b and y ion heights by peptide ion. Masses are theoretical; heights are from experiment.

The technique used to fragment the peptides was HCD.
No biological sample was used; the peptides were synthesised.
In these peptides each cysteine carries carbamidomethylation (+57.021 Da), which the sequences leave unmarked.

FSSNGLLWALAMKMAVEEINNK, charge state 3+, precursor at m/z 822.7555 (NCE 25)
(147.113, 3) y1
(235.108, 69) b2
(261.156, 8) y2
(322.140, 3) b3
(375.199, 10) y3
(423.222, 2) y7^2+
(436.183, 7) b4
(488.283, 9) y4
(493.204, 5) b5
(524.261, 2) y9^2+
(588.308, 10) y10^2+
(606.288, 8) b6
(617.325, 14) y5
(653.828, 11) y11^2+
(689.347, 17) y12^2+
(719.372, 6) b7
(745.889, 16) y13^2+
(746.368, 35) y6
(775.897, 2) b14^2+
(781.407, 42) y14^2+
(811.415, 36) b15^2+
(845.436, 20) y7
(874.447, 75) y15^2+
(905.452, 4) b8
(916.473, 15) y8
(930.989, 85) y16^2+
(976.489, 4) b9
(987.531, 22) y17^2+
(1016.042, 46) y18^2+
(1047.514, 15) y9
(1073.063, 30) y19^2+
(1089.573, 3) b10
(1116.579, 100) y20^2+
(1160.095, 46) y21^2+
(1160.577, 57) b21^2+
(1160.610, 57) b11
(1175.609, 5) y10
(1306.649, 3) y11
(1377.687, 3) y12

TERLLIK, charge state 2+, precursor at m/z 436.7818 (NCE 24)
(147.113, 58) y1
(231.098, 3) b2
(250.645, 1) b4^2+
(260.197, 15) y2
(307.187, 9) b5^2+
(321.737, 7) y5^2+
(363.729, 2) b6^2+
(373.281, 2) y3
(386.258, 2) y6^2+
(387.199, 4) b3
(486.365, 2) y4
(500.283, 6) b4
(613.367, 65) b5
(642.466, 5) y5
(726.451, 100) b6
(771.509, 2) y6

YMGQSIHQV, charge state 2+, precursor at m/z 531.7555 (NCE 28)
(118.086, 2) y1
(246.145, 3) y2
(295.111, 19) b2
(352.133, 3) b3
(383.204, 23) y3
(450.224, 3) y8^2+
(480.191, 2) b4
(496.288, 4) y4
(583.320, 15) y5
(711.378, 4) y6
(768.400, 100) y7
(817.366, 2) b7
(899.440, 22) y8

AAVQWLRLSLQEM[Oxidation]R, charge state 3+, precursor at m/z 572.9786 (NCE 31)
(143.081, 23) b2
(175.119, 4) y1
(242.150, 14) b3
(290.131, 1) y4^2+
(322.154, 6) y2
(346.673, 1) y5^2+
(370.208, 4) b4
(413.240, 3) b7^2+
(451.197, 5) y3
(469.782, 1) b8^2+
(513.298, 1) b9^2+
(524.782, 13) y8^2+
(556.288, 2) b5
(579.255, 12) y4
(581.324, 26) y9^2+
(674.364, 100) y10^2+
(692.340, 6) y5
(698.391, 9) b12^2+
(738.393, 96) y11^2+
(771.909, 1) b13^2+
(779.372, 5) y6
(787.927, 44) y12^2+
(823.446, 9) y13^2+
(825.473, 2) b7
(892.456, 3) y7
(938.557, 1) b8
(1025.589, 2) b9

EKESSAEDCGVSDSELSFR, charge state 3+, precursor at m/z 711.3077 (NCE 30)
(175.119, 4) y1
(258.145, 3) b2
(322.187, 6) y2
(387.187, 2) b3
(409.219, 19) y3
(474.219, 3) b4
(522.303, 22) y4
(547.209, 1) b10^2+
(561.251, 2) b5
(628.782, 2) y11^2+
(632.289, 3) b6
(651.346, 12) y5
(738.378, 34) y6
(761.331, 4) b7
(853.405, 29) y7
(876.358, 7) b8
(940.437, 100) y8
(1039.505, 7) y9
(1093.410, 17) b10
(1096.527, 12) y10
(1192.479, 4) b11